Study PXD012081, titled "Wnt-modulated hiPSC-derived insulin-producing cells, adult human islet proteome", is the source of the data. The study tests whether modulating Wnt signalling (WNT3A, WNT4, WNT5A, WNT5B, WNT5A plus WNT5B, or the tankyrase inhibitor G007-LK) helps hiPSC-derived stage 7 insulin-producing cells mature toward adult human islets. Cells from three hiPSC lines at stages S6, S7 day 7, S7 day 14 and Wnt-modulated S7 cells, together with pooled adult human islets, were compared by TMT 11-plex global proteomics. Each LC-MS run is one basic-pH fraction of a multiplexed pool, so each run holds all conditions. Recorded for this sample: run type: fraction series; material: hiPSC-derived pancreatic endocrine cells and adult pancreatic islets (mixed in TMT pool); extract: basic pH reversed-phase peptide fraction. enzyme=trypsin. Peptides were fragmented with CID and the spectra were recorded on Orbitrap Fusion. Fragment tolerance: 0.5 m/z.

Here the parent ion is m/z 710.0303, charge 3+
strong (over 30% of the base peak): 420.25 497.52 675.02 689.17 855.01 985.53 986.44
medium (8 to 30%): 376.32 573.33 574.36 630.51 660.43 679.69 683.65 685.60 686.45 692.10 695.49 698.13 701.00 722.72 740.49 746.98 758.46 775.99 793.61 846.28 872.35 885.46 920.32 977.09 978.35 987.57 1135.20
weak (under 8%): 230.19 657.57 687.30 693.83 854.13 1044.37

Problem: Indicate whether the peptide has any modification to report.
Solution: Yes, list a TMT 6/10/11-plex tag on the N-terminus, carbamidomethylation on C5 and a TMT 6/10/11-plex tag on K9.

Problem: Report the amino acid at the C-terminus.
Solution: R, that is, arginine.

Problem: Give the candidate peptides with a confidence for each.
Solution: [TMT6plex]-ETILC[Carbamidomethyl]SSDK[TMT6plex]TDMNR (high, 99%)

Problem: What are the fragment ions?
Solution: 420.25 y3; 497.52 y6²⁺; 573.33 b3; 746.98 b9²⁺; 855.01 b11²⁺; 885.46 y13²⁺; 920.32 b12²⁺